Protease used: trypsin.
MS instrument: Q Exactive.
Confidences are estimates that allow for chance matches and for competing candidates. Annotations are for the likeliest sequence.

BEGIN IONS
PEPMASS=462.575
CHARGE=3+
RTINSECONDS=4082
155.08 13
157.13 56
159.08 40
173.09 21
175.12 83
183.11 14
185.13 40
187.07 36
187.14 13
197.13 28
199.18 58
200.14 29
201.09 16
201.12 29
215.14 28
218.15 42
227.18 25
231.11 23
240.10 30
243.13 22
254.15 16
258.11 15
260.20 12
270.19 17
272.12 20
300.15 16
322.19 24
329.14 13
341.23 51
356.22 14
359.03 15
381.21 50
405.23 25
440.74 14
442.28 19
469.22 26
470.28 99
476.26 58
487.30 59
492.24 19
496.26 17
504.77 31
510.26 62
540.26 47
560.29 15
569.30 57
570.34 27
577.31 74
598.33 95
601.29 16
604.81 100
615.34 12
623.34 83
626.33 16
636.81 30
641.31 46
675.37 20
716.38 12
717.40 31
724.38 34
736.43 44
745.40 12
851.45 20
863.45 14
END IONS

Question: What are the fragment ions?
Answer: {"175.12": "y1", "322.19": "y2", "469.22": "y3", "540.26": "y4", "641.31": "y5", "270.19": "b2", "341.23": "b3", "470.28": "b4", "598.33": "b5", "745.40": "b6", "405.23": "y3-CH4SO", "476.26": "y4-CH4SO", "577.31": "y5-CH4SO", "724.38": "y6-CH4SO", "442.28": "a4", "329.14": "int AEQ"}

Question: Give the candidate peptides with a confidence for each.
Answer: RIAEQFTAM[Oxidation]FR
Posterior probability: 99%

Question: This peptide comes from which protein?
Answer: Tubulin beta chain (A1YZ12), residues 365 to 375.

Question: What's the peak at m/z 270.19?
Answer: m/z 270.19 is identified as b2, representing the first 2 residues (RI), charge 1+.

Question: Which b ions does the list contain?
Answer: b2, b3, b4, b5 and b6.

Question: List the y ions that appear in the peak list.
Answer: y1, y2, y3, y4 and y5.